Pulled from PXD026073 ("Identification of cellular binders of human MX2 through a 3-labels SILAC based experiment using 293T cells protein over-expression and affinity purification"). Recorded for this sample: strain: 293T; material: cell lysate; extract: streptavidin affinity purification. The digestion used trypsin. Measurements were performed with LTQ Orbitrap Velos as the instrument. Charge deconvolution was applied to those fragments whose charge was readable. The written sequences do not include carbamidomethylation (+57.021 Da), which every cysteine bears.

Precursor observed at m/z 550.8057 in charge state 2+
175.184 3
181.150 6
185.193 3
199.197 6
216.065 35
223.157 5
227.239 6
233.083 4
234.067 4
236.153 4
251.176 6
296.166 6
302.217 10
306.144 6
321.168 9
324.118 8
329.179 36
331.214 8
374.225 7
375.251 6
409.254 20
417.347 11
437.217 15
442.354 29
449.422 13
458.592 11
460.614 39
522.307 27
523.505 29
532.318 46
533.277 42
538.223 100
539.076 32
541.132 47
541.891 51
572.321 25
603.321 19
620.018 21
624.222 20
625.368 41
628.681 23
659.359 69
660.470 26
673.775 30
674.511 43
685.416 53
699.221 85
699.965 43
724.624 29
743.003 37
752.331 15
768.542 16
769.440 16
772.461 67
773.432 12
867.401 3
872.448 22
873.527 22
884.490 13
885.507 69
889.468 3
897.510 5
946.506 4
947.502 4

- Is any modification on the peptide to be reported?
  Yes. The peptide carries the following: a heavy SILAC label on R9.

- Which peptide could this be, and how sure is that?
  1. SQLLSYIDR(+6.02) (prob. 0.99)

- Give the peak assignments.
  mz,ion
659.36,y5
885.51,y7
772.46,y6
329.18,b3
572.32,y4
409.25,y3
321.17,y5-H2O^2
296.17,y2

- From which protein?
  DNA replication licensing factor MCM7 (MCM7, P33993), residues 388 to 396.

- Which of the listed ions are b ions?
  b3.

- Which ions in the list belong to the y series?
  y2, y3, y4, y5, y6 and y7.